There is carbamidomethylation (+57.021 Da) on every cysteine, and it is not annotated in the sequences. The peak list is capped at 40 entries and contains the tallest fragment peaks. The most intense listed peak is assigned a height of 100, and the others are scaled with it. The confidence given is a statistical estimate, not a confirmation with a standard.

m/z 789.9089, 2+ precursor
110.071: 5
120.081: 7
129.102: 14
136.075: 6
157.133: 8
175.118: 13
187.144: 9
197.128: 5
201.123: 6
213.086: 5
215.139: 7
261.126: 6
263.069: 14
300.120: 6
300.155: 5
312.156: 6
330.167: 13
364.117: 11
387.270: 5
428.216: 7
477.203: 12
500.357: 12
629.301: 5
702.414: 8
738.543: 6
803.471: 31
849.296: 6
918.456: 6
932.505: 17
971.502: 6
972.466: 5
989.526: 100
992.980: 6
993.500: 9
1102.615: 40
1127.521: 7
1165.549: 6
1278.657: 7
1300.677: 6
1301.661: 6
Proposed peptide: ITDM[Oxidation]LGETSDIIVR
Match probability: 0.99
Formula: C66H115N17O25S; Cleavages seen: 10 of 13; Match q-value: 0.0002; Observed mass: 1577.803 Da; Order not fixed by the main ion series: I1-T2, S9-D10, I12-V13
What each peak is: 175.118 = y1, 387.270 = y3, 500.357 = y4, 702.414 = y6, 803.471 = y7, 932.505 = y8, 989.526 = y9, 1102.615 = y10, 215.139 = b2, 330.167 = b3, 477.203 = b4, 1300.677 = y12-CH4SO, 197.128 = b2-H2O, 312.156 = b3-H2O, 629.301 = b6-H2O, 187.144 = a2, 261.126 = int. M[Oxidation]L, 263.069 = int. DM[Oxidation], 300.155 = int. LGE, 364.117 = int. TDM[Oxidation]

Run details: The study covers Anaerostipes caccae and Pseudoramibacter alactolyticus. Recorded for this sample: material: cells; time: mid-exponential phase. Digested with trypsin. Instrument: Q Exactive (fragmentation by HCD).